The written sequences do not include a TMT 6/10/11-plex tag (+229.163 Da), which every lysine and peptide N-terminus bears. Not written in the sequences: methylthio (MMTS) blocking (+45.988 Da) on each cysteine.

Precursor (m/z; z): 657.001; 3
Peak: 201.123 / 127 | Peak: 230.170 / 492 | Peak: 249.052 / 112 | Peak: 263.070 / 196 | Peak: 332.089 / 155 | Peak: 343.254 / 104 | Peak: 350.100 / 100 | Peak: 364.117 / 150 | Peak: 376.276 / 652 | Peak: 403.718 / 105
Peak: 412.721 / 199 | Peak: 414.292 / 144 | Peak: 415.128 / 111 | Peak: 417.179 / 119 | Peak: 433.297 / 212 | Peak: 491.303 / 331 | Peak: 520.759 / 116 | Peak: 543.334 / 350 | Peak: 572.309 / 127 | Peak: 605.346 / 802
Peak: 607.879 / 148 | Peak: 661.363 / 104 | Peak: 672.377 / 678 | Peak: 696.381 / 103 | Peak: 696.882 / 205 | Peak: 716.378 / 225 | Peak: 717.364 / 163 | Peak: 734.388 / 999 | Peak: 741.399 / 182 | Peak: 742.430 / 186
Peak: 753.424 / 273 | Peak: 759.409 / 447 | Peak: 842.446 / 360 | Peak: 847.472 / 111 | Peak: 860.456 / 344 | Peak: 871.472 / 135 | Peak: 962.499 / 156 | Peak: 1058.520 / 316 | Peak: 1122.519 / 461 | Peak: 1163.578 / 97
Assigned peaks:
m/z 376.276: y1 +K
m/z 491.303: y2 +D
m/z 605.346: y3 +N
m/z 734.388: y4 +E
m/z 847.472: y5 +I
m/z 962.499: y6 +D
m/z 343.254: b1 +L
m/z 414.292: b2 +A
m/z 543.334: b3 +Q[Deamidated]
m/z 672.377: b4 +E
m/z 759.409: b5 +S
m/z 860.456: b6 +T
m/z 1122.519: b8 +M[Oxidation]D
m/z 716.378: y4-H2O
m/z 717.364: y4-NH3
m/z 741.399: b5-H2O
m/z 842.446: b6-H2O
m/z 1058.520: b8-CH4SO
m/z 263.070: int. M[Oxidation]D
m/z 364.117: int. TM[Oxidation]D
m/z 230.170: whole tag
Leading candidate: LAQ[Deamidated]ESTM[Oxidation]DIENDK
Probability correct: 99%
Chemical formula: C76[13C]8H139N17[15N]2O32S
Share of listed intensity explained: 74%
Order not fixed by the main ion series: none

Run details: Taxon: Mus musculus. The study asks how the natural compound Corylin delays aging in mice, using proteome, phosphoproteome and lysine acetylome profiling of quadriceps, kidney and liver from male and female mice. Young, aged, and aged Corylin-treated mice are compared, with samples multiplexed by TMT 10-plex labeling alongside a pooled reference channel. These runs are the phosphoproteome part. Conditions of this sample: strain: C57BL/6J; material: quadriceps muscle; extract: TiO2 phosphopeptide enrichment (acetyl-lysine flow-through); sex: male; mixed groups: young, aged, aged + Corylin, pooled reference. Protein cleavage by trypsin. Instrument: Orbitrap Fusion Lumos.